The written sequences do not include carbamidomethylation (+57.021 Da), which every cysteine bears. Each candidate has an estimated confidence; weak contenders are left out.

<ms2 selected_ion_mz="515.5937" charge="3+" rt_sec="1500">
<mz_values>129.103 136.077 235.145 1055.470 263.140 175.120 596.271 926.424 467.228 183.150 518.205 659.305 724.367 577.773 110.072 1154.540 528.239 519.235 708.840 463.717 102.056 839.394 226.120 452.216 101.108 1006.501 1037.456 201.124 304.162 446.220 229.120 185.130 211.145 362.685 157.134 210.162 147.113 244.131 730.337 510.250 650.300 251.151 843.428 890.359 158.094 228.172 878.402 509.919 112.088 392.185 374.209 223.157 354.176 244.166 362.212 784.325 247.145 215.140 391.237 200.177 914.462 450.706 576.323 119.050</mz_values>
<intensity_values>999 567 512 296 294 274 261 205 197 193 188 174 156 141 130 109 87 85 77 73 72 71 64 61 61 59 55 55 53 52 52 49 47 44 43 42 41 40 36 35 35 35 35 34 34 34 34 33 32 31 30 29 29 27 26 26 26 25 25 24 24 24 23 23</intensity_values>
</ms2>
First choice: KVYVESDKEYER
Match confidence: very strong
Modified residues: none
Chemical formula: C68H105N17O24
Monoisotopic mass: 1543.7518 Da
Mass error: +4.8 ppm
Explained intensity: 66%
Protein's organism: Candida albicans
Neutral mass: 1543.759 Da
Peak identities:
136.077 → imm(Y)
235.145 → internal-VY-CO
1055.470 → y8
263.140 → internal-VY
175.120 → y1
596.271 → y4
926.424 → y7
467.228 → y3
659.305 → y10^2+
724.367 → y5
577.773 → y9^2+
1154.540 → y9
528.239 → y8^2+
519.235 → y8-H2O^2+
708.840 → y11^2+
463.717 → y7^2+
102.056 → imm(E)
839.394 → y6
101.108 → a1
1037.456 → y8-H2O
201.124 → internal-VE-CO
304.162 → y2
229.120 → internal-VE
211.145 → b2-NH3
362.685 → y5^2+
210.162 → b2-H2O
244.131 → internal-DK
510.250 → parent-NH3^3+ isotope
650.300 → y10-H2O^2+
158.094 → y1-NH3
228.172 → b2
509.919 → parent-NH3^3+
112.088 → imm(R-NH3)
392.185 → internal-YVE
374.209 → b3-NH3
354.176 → y5-NH3^2+
362.212 → internal-VYV
391.237 → b3
200.177 → a2

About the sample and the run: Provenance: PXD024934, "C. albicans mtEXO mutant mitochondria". Species of origin: Candida albicans. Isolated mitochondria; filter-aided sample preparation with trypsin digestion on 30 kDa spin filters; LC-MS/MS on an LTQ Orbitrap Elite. The sample: material: isolated mitochondria; extract: FASP trypsin digest. The protease used was trypsin. Fragmentation by HCD; spectra measured on LTQ Orbitrap Elite.